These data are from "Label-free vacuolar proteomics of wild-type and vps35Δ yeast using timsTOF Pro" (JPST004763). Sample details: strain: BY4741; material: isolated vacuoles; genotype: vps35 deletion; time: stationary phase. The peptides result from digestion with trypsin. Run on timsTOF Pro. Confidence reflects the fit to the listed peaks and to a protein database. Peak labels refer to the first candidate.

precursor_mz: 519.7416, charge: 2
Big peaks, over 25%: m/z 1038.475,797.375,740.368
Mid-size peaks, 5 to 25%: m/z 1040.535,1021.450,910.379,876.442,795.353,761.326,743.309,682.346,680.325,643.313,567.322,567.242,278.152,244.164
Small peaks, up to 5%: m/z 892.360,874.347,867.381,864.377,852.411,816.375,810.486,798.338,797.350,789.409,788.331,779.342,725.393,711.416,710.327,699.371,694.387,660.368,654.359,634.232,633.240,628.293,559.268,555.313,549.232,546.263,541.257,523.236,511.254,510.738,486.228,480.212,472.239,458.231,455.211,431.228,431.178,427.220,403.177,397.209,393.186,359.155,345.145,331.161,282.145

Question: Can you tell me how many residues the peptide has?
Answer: It has 9 residues.

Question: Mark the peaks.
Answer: 278.15 (y2); 331.16 (a3); 359.16 (b3); 431.18 (int DDLS); 455.21 (b4-NH3); 472.24 (b4); 480.21 (y4); 510.74 (prec-H2O 2+); 541.26 (b5-H2O); 549.23 (y5-H2O); 559.27 (b5); 567.24 (y5); 628.29 (b6-H2O); 680.33 (y6); 743.31 (b7-H2O); 761.33 (b7); 795.35 (y7); 864.38 (a8); 874.35 (b8-H2O); 892.36 (b8); 910.38 (y8); 1038.48 (prec)

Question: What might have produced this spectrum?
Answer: KDDLSSDMK
Est. probability: 0.99
Also possible: none close

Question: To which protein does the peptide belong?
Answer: Vacuolar protein sorting-associated protein 41 (VPS41, P38959), residues 247 to 255.

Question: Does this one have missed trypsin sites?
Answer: 1 altogether: after K1.

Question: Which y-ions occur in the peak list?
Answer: y2, y4, y5, y6, y7 and y8.